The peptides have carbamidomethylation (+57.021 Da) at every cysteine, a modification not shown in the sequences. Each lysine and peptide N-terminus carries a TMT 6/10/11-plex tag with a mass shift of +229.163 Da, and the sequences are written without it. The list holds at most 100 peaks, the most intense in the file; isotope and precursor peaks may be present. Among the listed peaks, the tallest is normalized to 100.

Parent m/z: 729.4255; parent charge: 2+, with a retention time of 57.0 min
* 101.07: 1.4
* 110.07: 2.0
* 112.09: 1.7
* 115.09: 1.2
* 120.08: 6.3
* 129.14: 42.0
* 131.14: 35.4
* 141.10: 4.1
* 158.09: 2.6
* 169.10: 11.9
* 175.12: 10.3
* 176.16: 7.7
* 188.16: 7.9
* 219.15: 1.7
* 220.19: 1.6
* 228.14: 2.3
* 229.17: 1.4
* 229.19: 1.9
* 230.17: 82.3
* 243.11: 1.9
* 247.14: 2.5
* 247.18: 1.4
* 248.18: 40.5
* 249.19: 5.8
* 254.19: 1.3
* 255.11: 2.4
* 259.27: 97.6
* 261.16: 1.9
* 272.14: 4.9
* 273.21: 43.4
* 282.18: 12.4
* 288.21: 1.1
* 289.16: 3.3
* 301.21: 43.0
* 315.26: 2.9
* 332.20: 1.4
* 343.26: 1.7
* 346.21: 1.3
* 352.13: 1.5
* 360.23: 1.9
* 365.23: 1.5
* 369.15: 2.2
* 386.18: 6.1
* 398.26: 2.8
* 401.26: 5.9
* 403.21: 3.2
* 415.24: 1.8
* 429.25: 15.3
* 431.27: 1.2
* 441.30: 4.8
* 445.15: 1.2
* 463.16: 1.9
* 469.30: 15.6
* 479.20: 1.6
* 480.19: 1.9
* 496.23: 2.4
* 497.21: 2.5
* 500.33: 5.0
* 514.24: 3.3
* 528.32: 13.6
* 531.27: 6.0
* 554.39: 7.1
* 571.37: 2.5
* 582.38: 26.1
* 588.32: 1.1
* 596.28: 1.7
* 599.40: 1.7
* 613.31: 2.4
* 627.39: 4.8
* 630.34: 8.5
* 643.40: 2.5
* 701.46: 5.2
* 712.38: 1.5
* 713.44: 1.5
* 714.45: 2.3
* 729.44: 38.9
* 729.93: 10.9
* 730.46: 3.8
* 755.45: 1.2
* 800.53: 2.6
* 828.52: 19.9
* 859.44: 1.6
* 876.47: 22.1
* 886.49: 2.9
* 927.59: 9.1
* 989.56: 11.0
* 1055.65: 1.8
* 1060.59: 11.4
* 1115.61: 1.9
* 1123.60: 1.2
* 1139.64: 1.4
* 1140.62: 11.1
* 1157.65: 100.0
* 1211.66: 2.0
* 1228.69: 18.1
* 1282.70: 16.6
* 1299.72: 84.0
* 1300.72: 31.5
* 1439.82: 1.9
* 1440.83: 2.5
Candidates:
  APAIFVVQNNR | 99%
PTMs: only the fixed ones; Monoisotopic mass: 1456.8353 Da; Explained intensity: 59%; Bond coverage: 9 of 10; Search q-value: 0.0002; Source protein: Pyruvate dehydrogenase E1 component subunit alpha (pdhA, P21881); Taxon: Bacillus subtilis; Observed mass: 1456.836 Da; Residues whose order the peaks leave open: F5-V6
Fragment ions:
m/z 101.07: immonium Q
m/z 112.09: immonium R-NH3
m/z 120.08: immonium F
m/z 129.14: tag reporter
m/z 131.14: tag reporter
m/z 141.10: int(PA-CO)
m/z 158.09: y1-NH3
m/z 169.10: int(PA)
m/z 175.12: y1
m/z 219.15: int(FV-CO)
m/z 228.14: int(VQ)
m/z 230.17: cleaved tag
m/z 243.11: int(QN)
m/z 247.14: int(FV)
m/z 261.16: int(IF)
m/z 272.14: y2-NH3
m/z 273.21: a1
m/z 282.18: int(PAI)
m/z 289.16: y2
m/z 301.21: b1
m/z 332.20: int(AIF)
m/z 346.21: int(FVV)
m/z 360.23: int(IFV)
m/z 386.18: y3-NH3
m/z 398.26: b2
m/z 403.21: y3
m/z 429.25: int(PAIF)
m/z 431.27: int(AIFV)
m/z 441.30: a3
m/z 469.30: b3
m/z 514.24: y4-NH3
m/z 528.32: int(PAIFV)
m/z 531.27: y4
m/z 554.39: a4
m/z 582.38: b4
m/z 613.31: y5-NH3
m/z 627.39: int(PAIFVV)
m/z 630.34: y5
m/z 712.38: y6-NH3
m/z 800.53: a6
m/z 828.52: b6
m/z 859.44: y7-NH3
m/z 876.47: y7
m/z 927.59: b7
m/z 989.56: y8
m/z 1055.65: b8
m/z 1060.59: y9
m/z 1140.62: y10-NH3
m/z 1157.65: y10

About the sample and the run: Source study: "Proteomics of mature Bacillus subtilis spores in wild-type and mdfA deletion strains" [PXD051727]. The sample was prepared from Bacillus subtilis PY79. Sample conditions: strain: PY79; material: mature spores; extract: high pH reversed-phase peptide fraction; fraction: 8. The proteins were cleaved with trypsin. Mass spectrometer used: Orbitrap Fusion.